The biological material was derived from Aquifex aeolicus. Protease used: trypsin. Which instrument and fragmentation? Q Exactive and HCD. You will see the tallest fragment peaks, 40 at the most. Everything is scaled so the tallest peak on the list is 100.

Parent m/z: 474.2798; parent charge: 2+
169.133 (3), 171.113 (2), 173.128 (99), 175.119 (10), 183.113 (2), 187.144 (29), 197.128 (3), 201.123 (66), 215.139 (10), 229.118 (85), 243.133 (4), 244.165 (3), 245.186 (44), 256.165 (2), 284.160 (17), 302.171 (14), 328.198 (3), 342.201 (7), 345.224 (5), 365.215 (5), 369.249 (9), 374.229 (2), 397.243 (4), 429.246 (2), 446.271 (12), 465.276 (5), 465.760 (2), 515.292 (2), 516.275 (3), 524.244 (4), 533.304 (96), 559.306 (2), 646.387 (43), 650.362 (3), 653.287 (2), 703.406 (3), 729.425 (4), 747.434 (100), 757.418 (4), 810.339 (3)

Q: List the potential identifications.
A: SLTISTGLR
Assignment confidence: confident

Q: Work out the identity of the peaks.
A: {"747.43": "y7", "173.13": "a2", "533.30": "y5", "201.12": "b2", "646.39": "y6", "187.14": "LT-CO internal", "284.16": "b3-H2O", "302.17": "b3", "446.27": "y4", "215.14": "LT internal", "175.12": "y1", "365.22": "y7-H2O^2", "465.28": "precursor-H2O^2", "345.22": "y3", "397.24": "b4-H2O", "729.43": "y7-H2O", "328.20": "y3-NH3", "197.13": "LT-H2O internal", "516.28": "y5-NH3", "515.29": "y5-H2O", "429.25": "y4-NH3", "171.11": "GL internal", "183.11": "b2-H2O"}

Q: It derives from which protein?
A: Uncharacterized protein aq_1545 (aq_1545, O67499), residues 388 to 396.

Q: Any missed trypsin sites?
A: It has none.